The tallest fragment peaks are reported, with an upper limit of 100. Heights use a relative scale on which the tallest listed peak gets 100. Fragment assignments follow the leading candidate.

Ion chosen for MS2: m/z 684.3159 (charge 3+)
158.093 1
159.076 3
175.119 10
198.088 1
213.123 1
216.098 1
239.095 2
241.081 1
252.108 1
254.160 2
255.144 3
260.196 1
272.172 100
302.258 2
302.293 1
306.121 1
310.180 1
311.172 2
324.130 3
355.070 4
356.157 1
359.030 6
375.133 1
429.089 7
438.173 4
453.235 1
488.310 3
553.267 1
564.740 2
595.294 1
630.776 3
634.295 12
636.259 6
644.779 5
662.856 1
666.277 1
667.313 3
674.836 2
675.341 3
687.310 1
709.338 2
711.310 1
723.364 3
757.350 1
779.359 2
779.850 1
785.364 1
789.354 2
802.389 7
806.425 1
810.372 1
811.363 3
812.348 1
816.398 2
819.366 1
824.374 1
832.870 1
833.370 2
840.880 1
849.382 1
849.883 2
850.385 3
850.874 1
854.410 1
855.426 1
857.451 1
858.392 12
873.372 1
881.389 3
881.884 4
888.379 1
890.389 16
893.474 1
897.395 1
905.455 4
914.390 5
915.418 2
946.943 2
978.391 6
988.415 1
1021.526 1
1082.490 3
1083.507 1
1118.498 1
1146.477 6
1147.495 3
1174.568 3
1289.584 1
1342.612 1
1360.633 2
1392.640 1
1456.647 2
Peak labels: y1 = 175.119; y2 = 272.172; y5 = 595.294; y6 = 709.338; y8 = 905.455; y8++ = 453.235; y13++ = 723.364; y15++ = 816.398; y18++ = 946.943; b2 = 159.076; b3 = 216.098; b10 = 978.391; b12 = 1146.477; b14 = 1342.612; b15 = 1456.647; b17++ = 832.870; b18++ = 890.389; y1-NH3 = 158.093; y2-H2O = 254.160; y2-NH3 = 255.144; b3-H2O = 198.088; b5-CH4SO = 356.157; b10-CH4SO = 914.390; b12-CH4SO = 1082.490; b12-H2O++ = 564.740; b17-NH3++ = 824.374; b18-H2O++ = 881.389; b18-NH3++ = 881.884; int(NH) = 252.108; int(PVN) = 311.172; int(HAD) = 324.130; int(NHAD) = 438.173; int(PVNHAD) = 634.295; b17++ isotope = 833.370
Leading candidate: GTGGM(+15.99)ADTRDPAPVNHADPR (confidence 0.99)
Mods: oxidation on M5 | Monoisotopic mass: 2049.9286 Da | Precursor error: -1.4 ppm | Share of listed intensity explained: 62% | From protein: Uncharacterized protein (Esi_0031_0075, D8LKW1) | Protein's organism: Ectocarpus siliculosus | Observed mass: 2049.926 Da | Residues whose order the peaks leave open: G1-T2, G4-M5, A6-D7, T8-D10, P11-A12, P13-V14, H16-A17

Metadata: The sample was prepared from Ectocarpus siliculosus. The sample: strain: Ec32; material: histones from isolated nuclei; extract: acid-extracted histones, SDS-PAGE gel band, protease digest. The sample was digested using trypsin. Fragmentation: HCD; instrument: Q Exactive HF-X.